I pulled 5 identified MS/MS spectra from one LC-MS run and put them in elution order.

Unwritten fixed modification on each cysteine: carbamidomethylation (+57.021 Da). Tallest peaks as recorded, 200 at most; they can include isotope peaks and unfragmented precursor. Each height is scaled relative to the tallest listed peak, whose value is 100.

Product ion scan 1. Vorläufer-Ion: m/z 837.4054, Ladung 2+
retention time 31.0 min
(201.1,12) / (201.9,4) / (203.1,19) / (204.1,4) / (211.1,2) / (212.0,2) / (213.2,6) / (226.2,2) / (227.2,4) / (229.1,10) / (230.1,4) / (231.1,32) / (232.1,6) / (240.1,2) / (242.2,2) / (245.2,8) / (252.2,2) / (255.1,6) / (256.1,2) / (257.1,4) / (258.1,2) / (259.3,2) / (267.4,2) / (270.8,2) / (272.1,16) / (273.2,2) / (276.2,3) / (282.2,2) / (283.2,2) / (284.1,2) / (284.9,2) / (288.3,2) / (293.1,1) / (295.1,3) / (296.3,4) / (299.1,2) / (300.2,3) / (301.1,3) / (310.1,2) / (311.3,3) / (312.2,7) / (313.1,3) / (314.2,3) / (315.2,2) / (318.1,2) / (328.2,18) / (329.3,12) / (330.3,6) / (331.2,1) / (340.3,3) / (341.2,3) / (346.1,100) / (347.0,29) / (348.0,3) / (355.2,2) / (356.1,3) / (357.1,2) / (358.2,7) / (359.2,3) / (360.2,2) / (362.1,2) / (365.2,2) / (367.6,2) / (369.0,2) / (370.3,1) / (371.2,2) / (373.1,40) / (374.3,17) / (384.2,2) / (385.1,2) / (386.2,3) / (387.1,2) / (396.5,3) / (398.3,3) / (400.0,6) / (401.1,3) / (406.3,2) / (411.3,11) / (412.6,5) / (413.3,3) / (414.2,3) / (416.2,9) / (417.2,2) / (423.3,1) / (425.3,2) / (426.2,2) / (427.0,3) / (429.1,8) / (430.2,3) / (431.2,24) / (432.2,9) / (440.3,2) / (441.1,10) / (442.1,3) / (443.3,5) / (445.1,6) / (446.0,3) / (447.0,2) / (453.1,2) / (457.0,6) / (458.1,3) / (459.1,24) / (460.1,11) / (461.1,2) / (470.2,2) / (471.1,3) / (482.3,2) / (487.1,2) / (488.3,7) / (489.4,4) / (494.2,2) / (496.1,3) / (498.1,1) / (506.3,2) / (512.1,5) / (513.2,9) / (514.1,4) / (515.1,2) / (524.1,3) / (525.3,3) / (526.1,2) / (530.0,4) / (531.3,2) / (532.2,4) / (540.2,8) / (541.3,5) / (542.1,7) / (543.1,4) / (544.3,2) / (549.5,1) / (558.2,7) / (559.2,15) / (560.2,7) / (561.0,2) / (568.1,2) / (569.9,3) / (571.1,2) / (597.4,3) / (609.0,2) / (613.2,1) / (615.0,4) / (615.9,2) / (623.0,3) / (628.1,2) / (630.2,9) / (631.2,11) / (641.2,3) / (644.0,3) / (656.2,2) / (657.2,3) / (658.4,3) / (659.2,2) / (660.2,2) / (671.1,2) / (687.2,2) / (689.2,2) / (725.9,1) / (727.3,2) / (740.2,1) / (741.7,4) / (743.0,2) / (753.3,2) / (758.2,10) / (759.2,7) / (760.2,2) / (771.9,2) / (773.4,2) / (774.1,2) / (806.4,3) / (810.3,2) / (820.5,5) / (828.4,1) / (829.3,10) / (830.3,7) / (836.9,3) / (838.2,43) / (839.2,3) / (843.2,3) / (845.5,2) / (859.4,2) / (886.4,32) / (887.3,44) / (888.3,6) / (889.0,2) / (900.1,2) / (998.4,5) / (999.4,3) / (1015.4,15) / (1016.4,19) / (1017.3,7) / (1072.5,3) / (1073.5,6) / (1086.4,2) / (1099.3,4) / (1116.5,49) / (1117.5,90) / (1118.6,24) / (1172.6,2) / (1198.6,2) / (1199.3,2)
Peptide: TEDLVTEGAQAADTPR (very high, 99%)
PTMs: none | Source protein: Uncharacterized oxidoreductase YfjR (yfjR, O34969) | Position in protein: 36-51
Matched peaks:
b_3: 346.1
y_11: 1116.5
y_3: 373.1
b_2: 231.1
y_9: 886.4
a_4: 431.2
b_4: 459.1
a_10: 1016.4
a_2: 203.1
b_3-H2O: 328.2
y_2: 272.1
y_10: 1015.4
y_5: 559.2
a_6: 631.2
y_8: 829.3
b_4-H2O: 441.1
y_7: 758.2
y_6: 630.2
b_5-H2O: 540.2
y_4: 488.3
y_5-NH3: 542.1
b_5: 558.2
y_5 13C: 560.2
y_10-NH3: 998.4
y_3-NH3: 356.1
b_4-H2O 13C: 442.1
y_10-NH3 13C: 999.4
b_6-H2O: 641.2
y_4-NH3: 471.1

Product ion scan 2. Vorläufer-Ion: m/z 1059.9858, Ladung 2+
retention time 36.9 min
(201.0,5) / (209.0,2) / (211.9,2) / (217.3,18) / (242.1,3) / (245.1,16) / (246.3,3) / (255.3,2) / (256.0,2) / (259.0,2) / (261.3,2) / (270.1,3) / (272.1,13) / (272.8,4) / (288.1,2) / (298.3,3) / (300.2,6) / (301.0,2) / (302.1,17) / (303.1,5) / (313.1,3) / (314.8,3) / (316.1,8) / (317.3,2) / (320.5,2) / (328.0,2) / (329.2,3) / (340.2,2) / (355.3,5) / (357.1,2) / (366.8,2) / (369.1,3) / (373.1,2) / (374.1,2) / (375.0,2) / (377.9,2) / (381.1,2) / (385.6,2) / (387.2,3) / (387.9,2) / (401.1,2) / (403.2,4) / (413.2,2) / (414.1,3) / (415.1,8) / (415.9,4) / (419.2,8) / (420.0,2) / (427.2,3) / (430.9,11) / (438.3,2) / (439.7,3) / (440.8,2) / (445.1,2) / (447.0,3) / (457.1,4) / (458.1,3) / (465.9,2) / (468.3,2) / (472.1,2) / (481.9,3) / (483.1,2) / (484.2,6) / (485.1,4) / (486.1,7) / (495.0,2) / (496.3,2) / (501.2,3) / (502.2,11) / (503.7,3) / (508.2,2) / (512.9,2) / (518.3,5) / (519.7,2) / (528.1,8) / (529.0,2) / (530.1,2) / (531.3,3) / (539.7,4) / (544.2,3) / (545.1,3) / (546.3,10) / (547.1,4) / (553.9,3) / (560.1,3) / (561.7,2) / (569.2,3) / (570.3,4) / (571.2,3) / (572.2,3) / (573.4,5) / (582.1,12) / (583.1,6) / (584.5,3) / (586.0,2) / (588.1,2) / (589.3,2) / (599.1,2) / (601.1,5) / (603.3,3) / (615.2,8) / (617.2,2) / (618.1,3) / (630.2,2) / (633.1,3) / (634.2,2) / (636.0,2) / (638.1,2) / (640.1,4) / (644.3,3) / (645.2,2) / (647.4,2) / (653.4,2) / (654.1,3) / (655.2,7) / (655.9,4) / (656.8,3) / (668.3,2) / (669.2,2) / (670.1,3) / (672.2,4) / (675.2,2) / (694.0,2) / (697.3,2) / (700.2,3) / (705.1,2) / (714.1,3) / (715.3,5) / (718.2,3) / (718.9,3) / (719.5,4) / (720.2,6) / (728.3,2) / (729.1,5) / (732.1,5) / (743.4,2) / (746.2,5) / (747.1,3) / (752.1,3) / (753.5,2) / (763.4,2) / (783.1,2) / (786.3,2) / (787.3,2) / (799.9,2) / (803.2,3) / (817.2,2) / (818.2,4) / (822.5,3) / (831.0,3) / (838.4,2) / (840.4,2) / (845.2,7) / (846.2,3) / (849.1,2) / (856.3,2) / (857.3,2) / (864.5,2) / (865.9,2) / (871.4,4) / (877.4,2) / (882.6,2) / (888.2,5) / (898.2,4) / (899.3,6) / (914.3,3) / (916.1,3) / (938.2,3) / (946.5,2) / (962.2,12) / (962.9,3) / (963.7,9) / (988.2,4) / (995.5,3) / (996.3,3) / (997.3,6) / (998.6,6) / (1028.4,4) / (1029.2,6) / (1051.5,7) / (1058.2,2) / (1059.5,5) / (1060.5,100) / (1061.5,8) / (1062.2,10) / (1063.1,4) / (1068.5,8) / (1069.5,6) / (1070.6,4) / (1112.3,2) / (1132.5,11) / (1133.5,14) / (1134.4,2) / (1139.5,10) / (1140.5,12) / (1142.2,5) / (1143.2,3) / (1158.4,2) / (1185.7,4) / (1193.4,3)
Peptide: MLGEDEAVAAAVNEHYM(+15.99)PR (very high, 99%)
PTMs: oxidation on M17 | Source protein: Glycine--tRNA ligase beta subunit (glyS, P54381) | Position in protein: 419-437
Matched peaks:
a_2: 217.3
b_3: 302.1
b_2: 245.1
y_2: 272.1
y_7: 962.2
y_4: 582.1
y_9: 1132.5
b_5: 546.3
y_3: 419.2
b_8: 845.2
y_4 13C: 583.1
b_7: 746.2
b_5 13C: 547.1
a_4: 403.2
b_8 13C: 846.2
b_7 13C: 747.1
b_7-H2O: 728.3
y_3 13C: 420.0
b_6: 675.2
b_4-H2O: 413.2

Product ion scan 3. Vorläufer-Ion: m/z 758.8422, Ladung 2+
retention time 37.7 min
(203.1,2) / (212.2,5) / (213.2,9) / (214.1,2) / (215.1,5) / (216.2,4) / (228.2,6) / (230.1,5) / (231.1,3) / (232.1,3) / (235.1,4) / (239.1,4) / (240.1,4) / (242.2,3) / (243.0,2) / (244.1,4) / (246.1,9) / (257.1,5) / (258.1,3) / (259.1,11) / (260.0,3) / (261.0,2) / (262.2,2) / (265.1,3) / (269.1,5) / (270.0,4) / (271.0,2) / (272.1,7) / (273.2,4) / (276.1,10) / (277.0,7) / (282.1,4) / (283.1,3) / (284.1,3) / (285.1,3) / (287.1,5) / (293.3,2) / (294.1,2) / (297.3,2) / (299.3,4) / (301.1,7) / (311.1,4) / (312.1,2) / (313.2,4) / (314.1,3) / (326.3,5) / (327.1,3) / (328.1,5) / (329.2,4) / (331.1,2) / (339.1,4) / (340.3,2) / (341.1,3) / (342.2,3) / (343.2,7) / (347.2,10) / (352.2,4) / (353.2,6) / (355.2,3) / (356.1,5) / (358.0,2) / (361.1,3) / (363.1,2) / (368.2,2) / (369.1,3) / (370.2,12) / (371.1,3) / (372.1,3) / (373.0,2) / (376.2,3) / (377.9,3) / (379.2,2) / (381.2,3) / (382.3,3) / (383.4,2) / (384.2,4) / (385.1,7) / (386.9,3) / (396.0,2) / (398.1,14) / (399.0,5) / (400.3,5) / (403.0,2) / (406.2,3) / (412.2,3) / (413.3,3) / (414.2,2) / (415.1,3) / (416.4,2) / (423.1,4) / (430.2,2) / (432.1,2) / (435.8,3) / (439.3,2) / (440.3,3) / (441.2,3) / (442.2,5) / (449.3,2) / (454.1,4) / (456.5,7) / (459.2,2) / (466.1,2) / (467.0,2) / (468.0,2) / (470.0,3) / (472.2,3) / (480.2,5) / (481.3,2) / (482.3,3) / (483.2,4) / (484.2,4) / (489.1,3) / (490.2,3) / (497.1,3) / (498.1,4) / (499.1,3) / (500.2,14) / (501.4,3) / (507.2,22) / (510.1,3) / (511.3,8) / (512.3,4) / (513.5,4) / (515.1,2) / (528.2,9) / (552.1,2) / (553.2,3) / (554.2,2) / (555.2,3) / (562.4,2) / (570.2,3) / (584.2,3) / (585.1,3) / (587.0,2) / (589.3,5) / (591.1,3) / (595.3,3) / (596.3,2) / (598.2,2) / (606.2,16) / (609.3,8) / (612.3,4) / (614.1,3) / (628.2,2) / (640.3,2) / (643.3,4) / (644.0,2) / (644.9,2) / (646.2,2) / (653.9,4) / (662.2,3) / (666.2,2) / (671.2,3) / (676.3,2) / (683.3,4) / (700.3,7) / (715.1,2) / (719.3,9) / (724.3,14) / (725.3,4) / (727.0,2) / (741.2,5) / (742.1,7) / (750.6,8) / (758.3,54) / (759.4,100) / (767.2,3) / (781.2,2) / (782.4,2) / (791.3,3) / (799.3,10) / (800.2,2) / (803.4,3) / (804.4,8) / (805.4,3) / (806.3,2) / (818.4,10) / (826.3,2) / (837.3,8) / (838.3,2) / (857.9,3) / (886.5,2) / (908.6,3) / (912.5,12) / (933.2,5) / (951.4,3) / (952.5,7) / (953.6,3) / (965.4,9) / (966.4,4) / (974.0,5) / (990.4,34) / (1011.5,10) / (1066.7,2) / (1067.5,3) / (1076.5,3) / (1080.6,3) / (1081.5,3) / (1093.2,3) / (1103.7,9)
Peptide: EM(+15.99)FQQIDETFGR (high, 90%)
PTMs: oxidation on M2 | Source protein: Enoyl-[acyl-carrier-protein] reductase [NADPH] FabL (fabL, P71079) | Position in protein: 71-82
Matched peaks:
y_6: 724.3
b_2-H2O: 259.1
y_8: 965.4
y_5: 609.3
y_7: 837.3
y_4: 480.2
y_6 13C: 725.3
y_8 13C: 966.4
b_3-H2O: 406.2
b_5-H2O: 662.2
y_9-NH3: 1076.5
y_4 13C: 481.3
b_4: 552.1
y_3: 379.2
y_7 13C: 838.3

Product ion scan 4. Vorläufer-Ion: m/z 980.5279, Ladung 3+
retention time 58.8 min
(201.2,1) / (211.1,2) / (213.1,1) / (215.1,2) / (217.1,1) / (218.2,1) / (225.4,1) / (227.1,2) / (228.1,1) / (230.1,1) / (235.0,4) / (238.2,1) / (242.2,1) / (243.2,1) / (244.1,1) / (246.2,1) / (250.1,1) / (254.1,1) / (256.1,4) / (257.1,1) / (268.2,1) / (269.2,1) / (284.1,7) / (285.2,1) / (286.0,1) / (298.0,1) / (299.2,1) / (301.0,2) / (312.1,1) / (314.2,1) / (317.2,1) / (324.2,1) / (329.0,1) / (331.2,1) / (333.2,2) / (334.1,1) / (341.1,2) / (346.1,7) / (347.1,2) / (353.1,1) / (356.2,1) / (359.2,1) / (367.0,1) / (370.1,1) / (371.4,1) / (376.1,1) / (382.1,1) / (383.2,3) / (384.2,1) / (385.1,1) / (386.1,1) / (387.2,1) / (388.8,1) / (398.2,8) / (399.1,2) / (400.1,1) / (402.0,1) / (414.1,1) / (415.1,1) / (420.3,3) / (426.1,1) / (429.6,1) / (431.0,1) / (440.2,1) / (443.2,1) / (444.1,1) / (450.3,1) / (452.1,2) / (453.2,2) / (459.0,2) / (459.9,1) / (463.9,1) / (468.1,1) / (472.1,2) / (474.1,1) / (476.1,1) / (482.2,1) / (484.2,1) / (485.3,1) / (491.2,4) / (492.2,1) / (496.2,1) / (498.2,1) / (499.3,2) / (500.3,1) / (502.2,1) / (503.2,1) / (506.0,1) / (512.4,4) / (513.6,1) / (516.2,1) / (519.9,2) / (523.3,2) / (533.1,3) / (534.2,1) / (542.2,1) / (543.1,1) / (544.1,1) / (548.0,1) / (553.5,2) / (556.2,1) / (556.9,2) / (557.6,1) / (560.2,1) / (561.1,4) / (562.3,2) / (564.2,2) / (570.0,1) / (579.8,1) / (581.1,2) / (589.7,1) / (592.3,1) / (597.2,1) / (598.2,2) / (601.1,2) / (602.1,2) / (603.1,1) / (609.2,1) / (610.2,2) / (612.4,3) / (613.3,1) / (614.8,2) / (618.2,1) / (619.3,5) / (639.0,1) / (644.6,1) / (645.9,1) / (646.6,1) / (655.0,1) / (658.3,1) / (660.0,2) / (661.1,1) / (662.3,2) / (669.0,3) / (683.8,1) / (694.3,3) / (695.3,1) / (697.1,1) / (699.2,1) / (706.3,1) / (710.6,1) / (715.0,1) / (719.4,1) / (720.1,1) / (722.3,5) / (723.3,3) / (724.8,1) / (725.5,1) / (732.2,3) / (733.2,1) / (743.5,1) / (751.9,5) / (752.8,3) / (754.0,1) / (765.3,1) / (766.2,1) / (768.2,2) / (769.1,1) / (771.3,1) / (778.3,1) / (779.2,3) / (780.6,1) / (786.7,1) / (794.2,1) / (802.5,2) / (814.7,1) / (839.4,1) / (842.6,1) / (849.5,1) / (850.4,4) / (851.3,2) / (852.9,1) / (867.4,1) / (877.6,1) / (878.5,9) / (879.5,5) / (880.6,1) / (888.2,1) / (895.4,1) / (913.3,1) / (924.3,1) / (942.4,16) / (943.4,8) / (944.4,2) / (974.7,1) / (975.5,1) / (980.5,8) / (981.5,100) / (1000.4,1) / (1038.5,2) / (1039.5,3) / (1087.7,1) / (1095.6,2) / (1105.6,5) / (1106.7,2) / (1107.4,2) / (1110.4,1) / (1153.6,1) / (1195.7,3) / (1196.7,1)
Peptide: IIREPIGVCGQITPWNYPLLQASWK (very high, 99%)
PTMs: only the fixed ones | Source protein: Betaine aldehyde dehydrogenase (gbsA, P71016) | Position in protein: 136-160
Matched peaks:
y_8: 942.4
b_8: 878.5
y_8 13C: 943.4
b_6: 722.3
y_5: 619.3
y_9: 1105.6
b_8 13C: 879.5
y_12++: 751.9
y_4: 491.2
b_4: 512.4
y_6: 732.2
b_3: 383.2
y_3: 420.3
b_12++: 669.0
b_11++: 612.4
b_9++: 519.9
b_9: 1038.5
y_13++: 802.5
b_2: 227.1
y_9 13C: 1106.7
y_2: 333.2
b_14++: 768.2
p-H2O+++: 974.7
b_4 13C: 513.6
y_4 13C: 492.2
b_3 13C: 384.2
y_6 13C: 733.2

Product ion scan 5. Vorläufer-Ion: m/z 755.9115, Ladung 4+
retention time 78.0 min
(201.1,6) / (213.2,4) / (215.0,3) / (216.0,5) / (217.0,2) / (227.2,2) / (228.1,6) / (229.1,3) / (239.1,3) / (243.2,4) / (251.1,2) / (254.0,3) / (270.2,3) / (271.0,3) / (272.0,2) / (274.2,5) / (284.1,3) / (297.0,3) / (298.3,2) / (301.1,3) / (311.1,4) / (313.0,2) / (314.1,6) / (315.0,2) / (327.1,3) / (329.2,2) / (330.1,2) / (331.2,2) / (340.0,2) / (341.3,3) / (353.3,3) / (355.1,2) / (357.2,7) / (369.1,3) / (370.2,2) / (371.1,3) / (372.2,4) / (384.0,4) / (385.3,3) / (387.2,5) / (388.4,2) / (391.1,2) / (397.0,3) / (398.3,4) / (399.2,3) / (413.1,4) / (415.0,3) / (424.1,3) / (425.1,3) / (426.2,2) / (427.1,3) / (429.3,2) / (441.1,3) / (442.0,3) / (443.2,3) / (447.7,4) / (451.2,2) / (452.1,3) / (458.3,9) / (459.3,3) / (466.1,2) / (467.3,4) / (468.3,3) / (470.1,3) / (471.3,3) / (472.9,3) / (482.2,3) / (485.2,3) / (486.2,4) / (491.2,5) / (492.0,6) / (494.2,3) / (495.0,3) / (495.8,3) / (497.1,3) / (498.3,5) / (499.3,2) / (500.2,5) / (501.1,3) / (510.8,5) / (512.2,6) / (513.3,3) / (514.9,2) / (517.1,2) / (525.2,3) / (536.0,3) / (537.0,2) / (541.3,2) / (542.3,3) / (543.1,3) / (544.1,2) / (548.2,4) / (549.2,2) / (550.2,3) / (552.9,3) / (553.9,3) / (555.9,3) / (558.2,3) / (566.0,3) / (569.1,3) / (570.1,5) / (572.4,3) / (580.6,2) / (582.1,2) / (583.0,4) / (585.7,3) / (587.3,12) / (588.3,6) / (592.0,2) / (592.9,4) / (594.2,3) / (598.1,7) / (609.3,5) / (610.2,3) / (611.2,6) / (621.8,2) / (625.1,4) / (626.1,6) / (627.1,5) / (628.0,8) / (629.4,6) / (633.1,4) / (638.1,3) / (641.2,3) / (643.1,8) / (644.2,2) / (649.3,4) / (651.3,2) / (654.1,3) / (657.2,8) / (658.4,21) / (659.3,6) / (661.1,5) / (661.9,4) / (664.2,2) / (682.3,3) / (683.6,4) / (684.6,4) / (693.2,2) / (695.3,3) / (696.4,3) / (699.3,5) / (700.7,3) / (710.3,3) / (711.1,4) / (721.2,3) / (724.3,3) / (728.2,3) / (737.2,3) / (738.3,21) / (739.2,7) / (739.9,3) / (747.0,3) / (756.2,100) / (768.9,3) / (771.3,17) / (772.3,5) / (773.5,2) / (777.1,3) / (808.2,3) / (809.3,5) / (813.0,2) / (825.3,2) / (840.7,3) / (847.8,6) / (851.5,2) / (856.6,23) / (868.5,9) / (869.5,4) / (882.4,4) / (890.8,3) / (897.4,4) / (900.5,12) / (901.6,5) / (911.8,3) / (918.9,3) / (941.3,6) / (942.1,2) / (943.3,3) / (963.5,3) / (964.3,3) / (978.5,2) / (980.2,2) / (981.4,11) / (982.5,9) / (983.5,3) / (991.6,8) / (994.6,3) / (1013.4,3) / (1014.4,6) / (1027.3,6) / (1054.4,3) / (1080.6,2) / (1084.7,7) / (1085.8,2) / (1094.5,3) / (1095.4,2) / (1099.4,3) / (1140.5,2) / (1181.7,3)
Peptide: LGVNIEELLLSQPDTGEQALEIAEALVR (very high, 99%)
PTMs: none | Source protein: Protein RecA (recA, P16971) | Position in protein: 105-132
Matched peaks:
y_16++: 856.6
y_6: 658.4
b_7-NH3: 738.3
y_7: 771.3
y_8: 900.5
y_5: 587.3
b_9: 981.4
b_9 13C: 982.5
y_4: 458.3
b_8: 868.5
b_7-NH3 13C: 739.2
y_6 13C: 659.3
y_5 13C: 588.3
y_3: 387.2
y_7 13C: 772.3
y_8 13C: 901.6
y_2: 274.2
b_8 13C: 869.5
b_11: 1181.7
b_10: 1094.5
b_3: 270.2
y_4 13C: 459.3
b_10 13C: 1095.4

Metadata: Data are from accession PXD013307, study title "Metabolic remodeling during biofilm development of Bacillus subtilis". Species sampled: Bacillus subtilis subsp. subtilis NCIB 3610 = ATCC 6051 = DSM 10. Experimental condition: strain: NCIB 3610; material: pellicle biofilm cells; time: 28 h. Digestion of the proteins employed trypsin. Fragmentation: HCD. MS2 resolution: low (0.5 m/z tolerance).